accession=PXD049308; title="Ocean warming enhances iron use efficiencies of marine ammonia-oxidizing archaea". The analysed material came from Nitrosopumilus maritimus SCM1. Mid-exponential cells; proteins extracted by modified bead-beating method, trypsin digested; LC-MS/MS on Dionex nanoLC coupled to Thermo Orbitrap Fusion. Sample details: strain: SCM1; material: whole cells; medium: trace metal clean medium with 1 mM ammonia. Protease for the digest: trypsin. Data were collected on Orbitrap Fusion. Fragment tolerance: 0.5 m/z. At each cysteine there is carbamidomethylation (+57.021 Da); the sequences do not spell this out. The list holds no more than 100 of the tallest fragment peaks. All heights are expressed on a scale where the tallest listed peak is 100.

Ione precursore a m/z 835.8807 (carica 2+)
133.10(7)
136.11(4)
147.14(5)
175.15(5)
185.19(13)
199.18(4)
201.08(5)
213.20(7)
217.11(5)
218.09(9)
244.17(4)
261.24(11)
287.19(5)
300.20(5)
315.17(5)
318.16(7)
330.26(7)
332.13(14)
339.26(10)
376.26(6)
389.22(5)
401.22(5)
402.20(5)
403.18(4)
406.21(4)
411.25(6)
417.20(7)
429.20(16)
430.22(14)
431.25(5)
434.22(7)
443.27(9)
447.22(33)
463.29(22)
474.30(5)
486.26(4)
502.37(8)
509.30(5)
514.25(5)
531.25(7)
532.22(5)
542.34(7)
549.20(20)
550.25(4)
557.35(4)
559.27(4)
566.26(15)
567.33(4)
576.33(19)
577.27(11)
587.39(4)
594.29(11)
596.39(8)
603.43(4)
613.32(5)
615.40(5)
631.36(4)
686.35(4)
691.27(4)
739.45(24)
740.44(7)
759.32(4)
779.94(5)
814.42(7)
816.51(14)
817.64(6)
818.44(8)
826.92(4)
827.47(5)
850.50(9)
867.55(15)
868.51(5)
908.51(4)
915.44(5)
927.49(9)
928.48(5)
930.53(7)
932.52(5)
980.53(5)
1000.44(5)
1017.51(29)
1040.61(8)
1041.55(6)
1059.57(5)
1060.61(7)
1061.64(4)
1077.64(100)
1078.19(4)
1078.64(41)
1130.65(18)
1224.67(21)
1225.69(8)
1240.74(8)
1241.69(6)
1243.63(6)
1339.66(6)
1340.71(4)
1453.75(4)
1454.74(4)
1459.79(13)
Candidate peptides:
  CGNDFPIQYLSDNK, probability 0.99
Elemental formula: C72H107N19O25S
Monoisotopic mass: 1669.7406 Da
Error: +3.7 ppm
Explained intensity: 46%
Bond coverage: 12 of 13
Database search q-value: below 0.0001
Observed mass: 1669.747 Da
Order not shown by the fragments: C1-G2
Ion assignments: a1 = 133.10 | imm. Y = 136.11 | y1 = 147.14 | b2 = 218.09 | y2-NH3 = 244.17 | y2 = 261.24 | b3-NH3 = 315.17 | b3 = 332.13 | y3 = 376.26 | b4-H2O = 429.20 | b4 = 447.22 | y4 = 463.29 | a5 = 566.26 | y5 = 576.33 | b5 = 594.29 | b6 = 691.27 | y6 = 739.45 | y6 iso1 = 740.44 | y7-NH3 = 850.50 | y7 = 867.55 | y7 iso1 = 868.51 | b8-NH3 = 915.44 | b8 = 932.52 | y8 = 980.53 | y9-H2O = 1059.57 | y9-NH3 = 1060.61 | y9-NH3 iso1 = 1061.64 | y9 = 1077.64 | y10 = 1224.67 | y10 iso1 = 1225.69 | y11 = 1339.66 | y11 iso1 = 1340.71 | y12 = 1453.75 | y12 iso1 = 1454.74